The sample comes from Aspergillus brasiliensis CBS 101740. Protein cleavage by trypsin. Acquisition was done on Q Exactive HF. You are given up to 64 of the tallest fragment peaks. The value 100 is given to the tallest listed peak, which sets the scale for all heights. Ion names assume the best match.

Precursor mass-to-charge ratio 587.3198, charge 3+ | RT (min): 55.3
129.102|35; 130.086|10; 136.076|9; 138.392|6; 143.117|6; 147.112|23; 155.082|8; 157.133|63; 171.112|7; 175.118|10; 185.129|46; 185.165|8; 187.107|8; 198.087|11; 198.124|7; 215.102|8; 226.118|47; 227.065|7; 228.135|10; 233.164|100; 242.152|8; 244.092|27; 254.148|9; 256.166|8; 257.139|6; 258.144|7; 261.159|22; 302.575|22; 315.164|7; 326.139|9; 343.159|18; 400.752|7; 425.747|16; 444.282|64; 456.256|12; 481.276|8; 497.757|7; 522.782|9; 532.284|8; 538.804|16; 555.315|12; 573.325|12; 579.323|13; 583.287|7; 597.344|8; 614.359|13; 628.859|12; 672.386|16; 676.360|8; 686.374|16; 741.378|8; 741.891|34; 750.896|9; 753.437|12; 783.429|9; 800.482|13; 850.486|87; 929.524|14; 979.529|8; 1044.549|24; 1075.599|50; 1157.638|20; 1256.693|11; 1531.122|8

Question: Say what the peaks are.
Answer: 147.112: y1 | 444.282: y4 | 573.325: y5 | 672.386: y6 | 800.482: y7 | 400.752: y7^2 | 929.524: y8 | 1044.549: y9 | 522.782: y9^2 | 1157.638: y10 | 579.323: y10^2 | 1256.693: y11 | 628.859: y11^2 | 686.374: y12^2 | 261.159: b2 | 750.896: b13^2 | 129.102: y1-H2O | 130.086: y1-NH3 | 555.315: y5-H2O | 456.256: y8-H2O^2 | 741.891: b13-H2O^2 | 233.164: a2 | 343.159: int(QDV)

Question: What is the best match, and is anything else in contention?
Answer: FIQDVLDEKVEPSIK - 99%